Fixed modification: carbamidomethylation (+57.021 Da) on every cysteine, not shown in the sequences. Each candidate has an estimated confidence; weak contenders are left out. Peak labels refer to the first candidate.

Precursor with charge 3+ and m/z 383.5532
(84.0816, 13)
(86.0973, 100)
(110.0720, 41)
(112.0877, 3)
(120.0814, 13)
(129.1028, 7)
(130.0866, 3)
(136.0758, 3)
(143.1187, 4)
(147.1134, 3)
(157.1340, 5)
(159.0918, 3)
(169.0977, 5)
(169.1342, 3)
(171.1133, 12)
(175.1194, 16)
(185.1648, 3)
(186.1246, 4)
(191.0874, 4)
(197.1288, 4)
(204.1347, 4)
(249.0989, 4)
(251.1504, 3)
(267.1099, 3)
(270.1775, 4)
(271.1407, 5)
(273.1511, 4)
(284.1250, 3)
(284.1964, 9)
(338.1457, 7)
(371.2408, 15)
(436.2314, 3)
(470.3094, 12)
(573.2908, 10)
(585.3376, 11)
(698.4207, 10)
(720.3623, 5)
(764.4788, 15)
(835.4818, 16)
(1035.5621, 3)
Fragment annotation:
y1	175.1194
y3	371.2408
y3++	186.1246
y4	470.3094
y5	585.3376
y6	698.4207
y7	835.4818
y9	1035.5621
a2	157.1340
internal-VP-CO	169.1342
internal-VP	197.1288
internal-EH-H2O	249.0989
internal-HL	251.1504
internal-EH	267.1099
internal-AEH	338.1457
Imm-L/I	86.0973
Imm-H	110.0720
Imm-R-NH3	112.0877
Best match: LAEHLDVPVR (99%)
PTMs: none
Formula: C51H85N15O15
Precursor error: +2.4 ppm
Share of listed intensity explained: 66%
Backbone bonds with an ion: 7 of 9
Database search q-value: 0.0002
Observed mass: 1147.638 Da
Residues whose order the peaks leave open: A2-E3, P8-V9

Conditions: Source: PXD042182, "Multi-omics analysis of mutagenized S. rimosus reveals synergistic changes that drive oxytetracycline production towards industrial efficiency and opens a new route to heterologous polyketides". The origin of the sample is Streptomyces rimosus subsp. rimosus. Sample conditions: material: cells. Digestion of the proteins employed trypsin. Run on Q Exactive HF. Peaks come from MaxQuant's processed lists, in which most multiply charged fragments are given as 1+.